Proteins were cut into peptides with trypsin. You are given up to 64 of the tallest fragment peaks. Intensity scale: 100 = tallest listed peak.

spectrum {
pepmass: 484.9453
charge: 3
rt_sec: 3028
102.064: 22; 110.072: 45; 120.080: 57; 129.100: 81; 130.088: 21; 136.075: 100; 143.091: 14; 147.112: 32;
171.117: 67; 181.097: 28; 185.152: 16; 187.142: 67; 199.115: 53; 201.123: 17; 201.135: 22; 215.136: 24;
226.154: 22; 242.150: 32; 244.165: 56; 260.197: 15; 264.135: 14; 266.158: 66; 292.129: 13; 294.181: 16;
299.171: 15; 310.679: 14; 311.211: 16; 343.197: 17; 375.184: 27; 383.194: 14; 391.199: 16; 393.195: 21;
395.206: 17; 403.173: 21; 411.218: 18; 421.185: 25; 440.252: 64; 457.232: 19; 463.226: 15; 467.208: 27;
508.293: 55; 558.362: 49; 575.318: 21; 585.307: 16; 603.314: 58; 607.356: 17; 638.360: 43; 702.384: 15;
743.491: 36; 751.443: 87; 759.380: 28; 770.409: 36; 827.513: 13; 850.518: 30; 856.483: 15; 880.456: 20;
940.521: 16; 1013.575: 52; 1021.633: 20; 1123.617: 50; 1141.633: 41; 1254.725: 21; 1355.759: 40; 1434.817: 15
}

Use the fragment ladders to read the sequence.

At charge 3+, a precursor m/z of 484.9453 gives a neutral mass of 1451.814 Da.

Here is the y series, read from the C-terminus and starting from water plus a proton (19.018):
y1 147.112: +128.094 = K
y2 244.165: +97.053 = P
y 638.360: +394.195 = an unresolved gap
y 751.443: +113.083 = L/I
y 850.518: +99.075 = V
y 1013.575: +163.057 = Y
y 1141.633: +128.058 = Q
y 1254.725: +113.092 = L/I
y 1355.759: +101.034 = T
What is left from the last y ion to MH+: 97.06 = P

b series read N-terminus first; origin at a proton (1.007):
b 440.252: +439.245 = an unresolved gap
b 603.314: +163.062 = Y
b 702.384: +99.070 = V

These singly charged ions give only part of the sequence: PTLQYVL[gap 394.195]PK. Read L as L or I.

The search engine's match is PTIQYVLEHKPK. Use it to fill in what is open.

EHK accounts for the 394.195 gap (calc. 394.196).
The peptide's calculated mass is 1451.814 Da.

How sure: very high
Interpreted peaks: 136.075 [Imm-Y]; 751.443 [y6+]; 266.158 [internal HK]; 440.252 [b4+]; 603.314 [b5+]; 244.165 [y2+]; 1013.575 [y8+]; 1123.617 [y9-H2O+]; 110.072 [Imm-H]; 638.360 [y5+]; 1141.633 [y9+]; 1355.759 [y11+]; 147.112 [y1+]; 242.150 [internal IQ]; 850.518 [y7+]; 181.097 [b2-H2O+]; 226.154 [y2-H2O+]; 575.318 [a5+]; 1254.725 [y10+]; 130.088 [y1-NH3+]; 343.197 [internal TIQ]; 395.206 [internal EHK]; 585.307 [b5-H2O+]; 294.181 [b3-H2O+]; 391.199 [internal QYV]; 702.384 [b6+]; 264.135 [internal QY-CO]; 310.679 [y5-H2O++]; 292.129 [internal QY]